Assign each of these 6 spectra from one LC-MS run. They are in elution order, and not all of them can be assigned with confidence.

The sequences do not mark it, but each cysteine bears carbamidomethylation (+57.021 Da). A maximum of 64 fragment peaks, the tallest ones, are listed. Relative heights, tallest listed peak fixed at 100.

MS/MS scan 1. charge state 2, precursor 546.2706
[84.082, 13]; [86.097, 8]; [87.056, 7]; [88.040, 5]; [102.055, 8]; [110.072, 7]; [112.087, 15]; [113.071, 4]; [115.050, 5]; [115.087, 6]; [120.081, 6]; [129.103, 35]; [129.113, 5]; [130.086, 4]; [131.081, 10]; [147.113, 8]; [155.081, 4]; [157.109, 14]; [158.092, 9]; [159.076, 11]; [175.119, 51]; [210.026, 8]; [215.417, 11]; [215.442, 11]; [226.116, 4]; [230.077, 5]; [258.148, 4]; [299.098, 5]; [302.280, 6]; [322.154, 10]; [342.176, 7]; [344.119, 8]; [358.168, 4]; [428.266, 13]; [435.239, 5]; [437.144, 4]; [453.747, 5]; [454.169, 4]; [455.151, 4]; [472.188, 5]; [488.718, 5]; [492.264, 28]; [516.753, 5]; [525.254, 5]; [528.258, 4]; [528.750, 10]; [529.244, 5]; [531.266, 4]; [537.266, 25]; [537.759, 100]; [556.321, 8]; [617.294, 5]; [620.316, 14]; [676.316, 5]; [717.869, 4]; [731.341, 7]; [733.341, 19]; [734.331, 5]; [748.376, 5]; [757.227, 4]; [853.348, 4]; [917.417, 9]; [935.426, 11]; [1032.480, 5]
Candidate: RGFGGGGSGPSR (fairly high, 85%)
Molecular formula: C44H70N18O15 | Bonds covered: 6 of 11 | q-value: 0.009 | Residues whose order the peaks leave open: G2-F3, G6-S8, P10-S11
Fragment annotation:
87.056  internal GG-CO
112.087  immonium R-NH3
115.050  internal GG
120.081  immonium F
129.113  a1
155.081  internal GP
157.109  y1-H2O
158.092  y1-NH3
175.119  y1
342.176  y3-NH3
358.168  b9-H2O^2
537.266  precursor-H2O^2
537.759  precursor-NH3^2
617.294  y7
676.316  b8
731.341  y9
733.341  b9
917.417  b11
935.426  y11

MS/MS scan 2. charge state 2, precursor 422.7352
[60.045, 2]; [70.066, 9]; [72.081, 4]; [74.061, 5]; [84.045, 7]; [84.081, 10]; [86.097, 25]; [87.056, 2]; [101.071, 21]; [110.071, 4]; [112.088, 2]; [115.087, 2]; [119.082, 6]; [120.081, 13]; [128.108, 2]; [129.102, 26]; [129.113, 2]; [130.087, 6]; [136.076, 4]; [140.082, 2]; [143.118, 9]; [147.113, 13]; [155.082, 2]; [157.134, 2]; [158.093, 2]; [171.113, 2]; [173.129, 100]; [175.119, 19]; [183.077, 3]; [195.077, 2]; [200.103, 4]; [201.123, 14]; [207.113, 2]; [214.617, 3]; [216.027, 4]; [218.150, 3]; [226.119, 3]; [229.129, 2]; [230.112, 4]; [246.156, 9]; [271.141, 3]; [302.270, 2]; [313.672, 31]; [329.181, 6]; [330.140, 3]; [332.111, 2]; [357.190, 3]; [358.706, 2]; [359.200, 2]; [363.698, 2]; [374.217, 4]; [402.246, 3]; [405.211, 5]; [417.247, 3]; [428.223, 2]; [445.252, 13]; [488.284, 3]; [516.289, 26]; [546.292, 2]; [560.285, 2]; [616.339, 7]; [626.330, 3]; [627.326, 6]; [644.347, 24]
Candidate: SIQAAQAR (high, 98%)
Molecular formula: C34H61N13O12 | Bonds covered: 6 of 7 | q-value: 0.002 | Residues whose order the peaks leave open: S1-I2
Fragment annotation:
60.045  a1
84.045  immonium Q-NH3
86.097  immonium L/I
101.071  immonium Q
112.088  immonium R-NH3
129.113  immonium R
158.093  y1-NH3
173.129  a2
175.119  y1
200.103  internal QA
201.123  b2
214.617  y4-NH3^2
229.129  y2-NH3
246.156  y2
271.141  internal QAA
329.181  b3
357.190  y3-NH3
374.217  y3
428.223  y4-NH3
445.252  y4
516.289  y5
627.326  y6-NH3
644.347  y6

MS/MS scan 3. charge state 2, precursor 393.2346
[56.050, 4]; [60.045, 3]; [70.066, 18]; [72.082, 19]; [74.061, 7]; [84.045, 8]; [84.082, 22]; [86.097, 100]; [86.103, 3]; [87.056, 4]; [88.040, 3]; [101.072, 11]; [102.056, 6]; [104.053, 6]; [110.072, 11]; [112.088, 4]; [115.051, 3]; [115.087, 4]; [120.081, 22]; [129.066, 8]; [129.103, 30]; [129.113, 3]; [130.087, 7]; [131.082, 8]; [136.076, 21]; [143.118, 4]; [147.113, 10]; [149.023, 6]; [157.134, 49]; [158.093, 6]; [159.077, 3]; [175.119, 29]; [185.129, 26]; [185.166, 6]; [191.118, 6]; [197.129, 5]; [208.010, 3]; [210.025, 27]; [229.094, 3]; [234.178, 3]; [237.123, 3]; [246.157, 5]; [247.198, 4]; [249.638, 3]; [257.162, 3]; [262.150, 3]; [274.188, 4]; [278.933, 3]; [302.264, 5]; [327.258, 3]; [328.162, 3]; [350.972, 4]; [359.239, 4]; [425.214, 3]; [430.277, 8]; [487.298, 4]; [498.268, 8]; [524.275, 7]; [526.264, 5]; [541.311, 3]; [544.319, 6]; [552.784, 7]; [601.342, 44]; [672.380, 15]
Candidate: LAGGGGVVR (high, 98%)
Molecular formula: C33H60N12O10 | Bonds covered: 7 of 8 | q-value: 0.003 | Residues whose order the peaks leave open: G6-V7
Fragment annotation:
72.082  immonium V
86.097  immonium L/I
87.056  internal GG-CO
101.072  internal AG-CO
112.088  immonium R-NH3
115.051  internal GG
129.066  internal AG
129.113  immonium R
157.134  a2
158.093  y1-NH3
175.119  y1
185.129  b2
229.094  internal GGGG
257.162  y2-NH3
274.188  y2
430.277  y4
487.298  y5
544.319  y6
601.342  y7
672.380  y8

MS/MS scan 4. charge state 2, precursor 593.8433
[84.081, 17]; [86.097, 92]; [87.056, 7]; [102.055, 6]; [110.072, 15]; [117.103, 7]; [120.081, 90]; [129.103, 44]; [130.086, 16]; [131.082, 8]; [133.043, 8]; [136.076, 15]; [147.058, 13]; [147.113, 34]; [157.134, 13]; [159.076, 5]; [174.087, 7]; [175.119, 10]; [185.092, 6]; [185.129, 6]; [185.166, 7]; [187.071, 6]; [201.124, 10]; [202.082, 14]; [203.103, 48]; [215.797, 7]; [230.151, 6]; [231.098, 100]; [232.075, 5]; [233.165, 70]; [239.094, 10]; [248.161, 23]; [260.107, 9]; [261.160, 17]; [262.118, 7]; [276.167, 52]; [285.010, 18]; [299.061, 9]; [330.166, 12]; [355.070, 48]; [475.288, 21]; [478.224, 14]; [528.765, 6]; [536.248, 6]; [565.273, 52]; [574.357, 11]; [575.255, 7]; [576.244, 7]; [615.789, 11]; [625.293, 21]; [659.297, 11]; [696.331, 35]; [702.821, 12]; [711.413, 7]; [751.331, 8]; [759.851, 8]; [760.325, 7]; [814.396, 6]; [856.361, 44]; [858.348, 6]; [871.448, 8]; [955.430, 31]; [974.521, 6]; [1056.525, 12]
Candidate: VLDR(me)EAAGTLK (very low, 35%)
Fragment annotation:
84.081  immonium K-NH3
86.097  immonium L/I
102.055  immonium E
129.103  y1-H2O
130.086  y1-NH3
147.113  y1
185.166  a2
974.521  y9
Probably co-isolated: TEVCAFSDTR, 2+, precursor 593.26. Ions: y1 175.119, b2 231.098, y2 276.167, b3 330.166, y4 478.224, y5 625.293, y6 696.331, y7 856.361, y8 955.430

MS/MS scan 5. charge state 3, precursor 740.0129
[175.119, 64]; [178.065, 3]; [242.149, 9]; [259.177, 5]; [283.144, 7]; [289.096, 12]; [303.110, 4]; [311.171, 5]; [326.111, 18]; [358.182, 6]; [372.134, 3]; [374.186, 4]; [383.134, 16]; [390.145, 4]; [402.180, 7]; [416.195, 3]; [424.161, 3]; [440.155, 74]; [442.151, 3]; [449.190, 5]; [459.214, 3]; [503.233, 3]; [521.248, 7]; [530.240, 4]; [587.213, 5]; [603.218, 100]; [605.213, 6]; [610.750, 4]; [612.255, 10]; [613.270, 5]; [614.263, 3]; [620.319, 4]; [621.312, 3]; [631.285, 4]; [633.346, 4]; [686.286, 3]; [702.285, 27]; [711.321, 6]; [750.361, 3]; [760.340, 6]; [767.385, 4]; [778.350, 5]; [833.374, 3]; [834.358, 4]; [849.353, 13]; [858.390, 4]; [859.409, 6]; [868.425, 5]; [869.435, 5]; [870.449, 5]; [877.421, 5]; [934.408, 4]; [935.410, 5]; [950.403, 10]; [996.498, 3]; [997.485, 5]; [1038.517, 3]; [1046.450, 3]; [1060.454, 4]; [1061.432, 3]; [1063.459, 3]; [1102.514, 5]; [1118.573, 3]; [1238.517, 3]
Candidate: unidentified

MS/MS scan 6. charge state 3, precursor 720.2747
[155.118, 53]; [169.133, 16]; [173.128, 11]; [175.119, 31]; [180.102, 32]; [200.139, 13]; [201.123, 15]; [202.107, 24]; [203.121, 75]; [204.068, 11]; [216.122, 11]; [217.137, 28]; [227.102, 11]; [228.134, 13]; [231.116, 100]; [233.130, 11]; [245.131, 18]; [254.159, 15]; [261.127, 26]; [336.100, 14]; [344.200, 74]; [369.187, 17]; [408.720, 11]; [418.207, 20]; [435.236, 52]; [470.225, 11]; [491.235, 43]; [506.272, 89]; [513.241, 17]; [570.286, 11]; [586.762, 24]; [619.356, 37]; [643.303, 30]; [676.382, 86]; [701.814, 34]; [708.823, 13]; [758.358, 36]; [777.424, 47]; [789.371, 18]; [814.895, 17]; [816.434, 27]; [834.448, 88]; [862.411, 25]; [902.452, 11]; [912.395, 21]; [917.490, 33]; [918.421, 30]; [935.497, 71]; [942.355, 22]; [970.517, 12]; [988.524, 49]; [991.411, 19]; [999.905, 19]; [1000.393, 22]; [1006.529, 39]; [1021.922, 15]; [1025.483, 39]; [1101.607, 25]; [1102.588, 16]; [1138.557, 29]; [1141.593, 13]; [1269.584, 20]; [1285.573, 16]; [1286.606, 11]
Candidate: no peptide assigned
Several fragments fit a peptide of similar m/z: VMLM(ox)PEDKPETDLIMIATGTGIAPYR, 4+, precursor 720.37. Ions: y1 175.119, b2 231.116, b3 344.200, y3 435.236, b4 491.235, y4 506.272, y5 619.356, y6 676.382, y7 777.424, y8 834.448, y9 935.497, y10 1006.529

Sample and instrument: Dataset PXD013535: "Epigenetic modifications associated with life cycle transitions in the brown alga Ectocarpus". In terms of species, the sample is from Ectocarpus siliculosus. Recorded for this sample: strain: Ec32; material: histones from isolated nuclei; extract: acid-extracted histones, SDS-PAGE gel band, protease digest. Digestion was done with trypsin. The instrument was Q Exactive HF-X, and the fragmentation method was HCD.